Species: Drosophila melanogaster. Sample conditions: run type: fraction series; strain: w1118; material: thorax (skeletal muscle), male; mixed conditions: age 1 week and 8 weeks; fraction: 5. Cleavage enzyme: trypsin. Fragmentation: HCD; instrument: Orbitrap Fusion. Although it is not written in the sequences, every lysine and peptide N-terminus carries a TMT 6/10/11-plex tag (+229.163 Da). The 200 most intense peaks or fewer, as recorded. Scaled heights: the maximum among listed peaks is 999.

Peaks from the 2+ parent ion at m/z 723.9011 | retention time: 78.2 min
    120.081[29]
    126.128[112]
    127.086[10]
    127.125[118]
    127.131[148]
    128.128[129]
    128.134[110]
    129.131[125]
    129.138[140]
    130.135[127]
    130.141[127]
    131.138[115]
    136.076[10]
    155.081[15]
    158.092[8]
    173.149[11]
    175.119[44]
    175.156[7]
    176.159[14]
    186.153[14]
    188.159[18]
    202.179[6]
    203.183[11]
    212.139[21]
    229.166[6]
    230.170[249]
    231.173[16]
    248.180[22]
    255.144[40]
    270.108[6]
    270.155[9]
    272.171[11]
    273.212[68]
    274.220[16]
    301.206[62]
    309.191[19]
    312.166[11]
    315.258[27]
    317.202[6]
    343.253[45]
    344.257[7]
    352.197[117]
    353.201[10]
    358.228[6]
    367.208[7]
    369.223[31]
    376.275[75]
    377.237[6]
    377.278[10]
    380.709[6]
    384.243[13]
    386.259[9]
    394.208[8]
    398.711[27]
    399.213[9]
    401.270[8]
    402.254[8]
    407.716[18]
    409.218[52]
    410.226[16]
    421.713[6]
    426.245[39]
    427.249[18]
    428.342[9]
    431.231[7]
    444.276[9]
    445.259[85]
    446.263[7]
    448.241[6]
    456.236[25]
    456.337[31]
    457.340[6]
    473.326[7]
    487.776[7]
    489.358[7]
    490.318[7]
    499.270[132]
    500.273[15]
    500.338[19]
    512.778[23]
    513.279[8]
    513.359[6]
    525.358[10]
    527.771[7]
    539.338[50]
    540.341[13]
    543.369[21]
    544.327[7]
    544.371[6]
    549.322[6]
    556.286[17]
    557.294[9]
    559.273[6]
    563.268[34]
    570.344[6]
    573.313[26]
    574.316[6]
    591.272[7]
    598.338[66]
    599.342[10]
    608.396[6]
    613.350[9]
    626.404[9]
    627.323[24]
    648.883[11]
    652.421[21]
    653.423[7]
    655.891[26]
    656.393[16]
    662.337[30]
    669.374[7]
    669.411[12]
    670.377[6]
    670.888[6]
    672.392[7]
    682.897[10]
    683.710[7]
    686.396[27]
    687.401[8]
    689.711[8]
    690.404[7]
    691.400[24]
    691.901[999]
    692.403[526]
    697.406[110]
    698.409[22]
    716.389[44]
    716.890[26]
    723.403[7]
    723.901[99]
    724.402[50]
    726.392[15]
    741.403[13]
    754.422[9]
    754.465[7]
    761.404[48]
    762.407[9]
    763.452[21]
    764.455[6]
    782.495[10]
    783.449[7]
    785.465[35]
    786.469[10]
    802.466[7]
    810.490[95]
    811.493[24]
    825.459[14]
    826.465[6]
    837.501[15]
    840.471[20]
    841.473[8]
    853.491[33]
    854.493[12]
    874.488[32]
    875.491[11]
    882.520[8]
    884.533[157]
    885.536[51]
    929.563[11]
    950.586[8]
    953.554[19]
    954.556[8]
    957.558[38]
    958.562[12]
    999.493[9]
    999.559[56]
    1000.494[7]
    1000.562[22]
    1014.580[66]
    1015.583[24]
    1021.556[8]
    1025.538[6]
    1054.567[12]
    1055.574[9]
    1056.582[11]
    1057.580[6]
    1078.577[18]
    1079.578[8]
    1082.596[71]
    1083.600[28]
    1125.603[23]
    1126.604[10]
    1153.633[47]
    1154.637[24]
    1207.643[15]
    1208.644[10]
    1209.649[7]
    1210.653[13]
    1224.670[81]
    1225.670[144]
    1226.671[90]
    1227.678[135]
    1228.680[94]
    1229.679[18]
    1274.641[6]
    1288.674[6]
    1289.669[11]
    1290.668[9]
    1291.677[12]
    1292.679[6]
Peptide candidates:
1. AM(ox)DVVLFGPPR, probability 0.99
Precursor error: -1.9 ppm | Bond coverage: 10 of 10 | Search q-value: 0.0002 | Neutral mass: 1445.788 Da | Order not shown by the fragments: none
Annotated peaks:
- 175.119: y1
- 272.171: y2
- 369.223: y3
- 426.245: y4
- 573.313: y5
- 686.396: y6
- 785.465: y7
- 884.533: y8
- 999.559: y9
- 301.206: b1
- 448.241: b2
- 563.268: b3
- 662.337: b4
- 761.404: b5
- 874.488: b6
- 1021.556: b7
- 1078.577: b8
- 158.092: y1-17
- 255.144: y2-17
- 352.197: y3-17
- 409.218: y4-17
- 556.286: y5-17
- 669.374: y6-17
- 1082.596: y10-64
- 384.243: b2-64
- 499.270: b3-64
- 598.338: b4-64
- 697.406: b5-64
- 810.490: b6-64
- 957.558: b7-64
- 1014.580: b8-64
- 273.212: a1
- 691.901: precursor-64^2
- 723.901: precursor^2
- 120.081: immonium F
- 230.170: intact tag
- 126.128: reporter ion
- 127.125: reporter ion
- 127.131: reporter ion
- 128.128: reporter ion
- 128.134: reporter ion
- 129.131: reporter ion
- 129.138: reporter ion
- 130.135: reporter ion
- 130.141: reporter ion
- 131.138: reporter ion
- 231.173: intact tag 13C
- 353.201: y3-17 13C
- 427.249: y4 13C
- 500.273: b3-64 13C
- 557.294: y5-17 13C
- 574.316: y5 13C
- 599.342: b4-64 13C
- 687.401: y6 13C
- 692.403: precursor-64^2 13C
- 698.409: b5-64 13C
- 724.402: precursor^2 13C
- 762.407: b5 13C
- 786.469: y7 13C
- 811.493: b6-64 13C
- 875.491: b6 13C
- 885.536: y8 13C
- 958.562: b7-64 13C
- 1000.562: y9 13C
- 1015.583: b8-64 13C
- 1079.578: b8 13C
- 1083.600: y10-64 13C